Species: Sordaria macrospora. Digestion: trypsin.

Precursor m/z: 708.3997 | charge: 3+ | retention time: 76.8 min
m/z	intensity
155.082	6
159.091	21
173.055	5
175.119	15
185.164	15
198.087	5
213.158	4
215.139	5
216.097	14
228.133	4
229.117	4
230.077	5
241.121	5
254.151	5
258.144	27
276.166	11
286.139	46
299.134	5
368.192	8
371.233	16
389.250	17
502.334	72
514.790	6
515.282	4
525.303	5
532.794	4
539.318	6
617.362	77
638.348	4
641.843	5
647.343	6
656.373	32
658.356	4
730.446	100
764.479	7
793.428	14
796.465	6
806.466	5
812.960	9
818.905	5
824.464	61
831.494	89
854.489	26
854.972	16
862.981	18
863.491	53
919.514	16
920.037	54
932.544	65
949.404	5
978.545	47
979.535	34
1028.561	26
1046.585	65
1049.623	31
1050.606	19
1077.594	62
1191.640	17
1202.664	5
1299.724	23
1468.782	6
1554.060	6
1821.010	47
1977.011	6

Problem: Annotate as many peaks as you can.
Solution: 175.12 [y1 +R] | 276.17 [y2 +T] | 389.25 [y3 +L] | 502.33 [y4 +L] | 617.36 [y5 +D] | 730.45 [y6 +L] | 831.49 [y7 +T] | 932.54 [y8 +T] | 1046.59 [y9 +N] | 1202.66 [y11 +GV] | 1299.72 [y12 +P] | 862.98 [y16^2] | 173.06 [b2 +N[Deamidated]G] | 286.14 [b3 +L] | 656.37 [b6 +ITR] | 824.46 [b8 +PA] | 978.55 [b10 +PG] | 1077.59 [b11 +V] | 1191.64 [b12 +N] | 514.79 [y9-18^2] | 515.28 [y9-17^2] | 1821.01 [y17-17] | 258.14 [a3] | 796.47 [a8] | 155.08 [internal-PG] | 198.09 [internal-NT-18] | 215.14 [internal-IT] | 216.10 [internal-NT] | 229.12 [internal-LD] | 254.15 [internal-PGV] | 368.19 [internal-PGVN]

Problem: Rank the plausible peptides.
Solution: N[Deamidated]GLITRPAPGVNTTLDLLTR (98%)

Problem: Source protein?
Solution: AMP-dependent synthetase/ligase domain-containing protein (SMACR_06345, A0A8S8ZZZ0), residues 43 to 62.

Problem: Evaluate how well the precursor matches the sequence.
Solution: Compared with the calculated m/z (708.3988), the error amounts to +1.2 ppm.

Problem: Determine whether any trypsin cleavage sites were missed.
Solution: None were missed.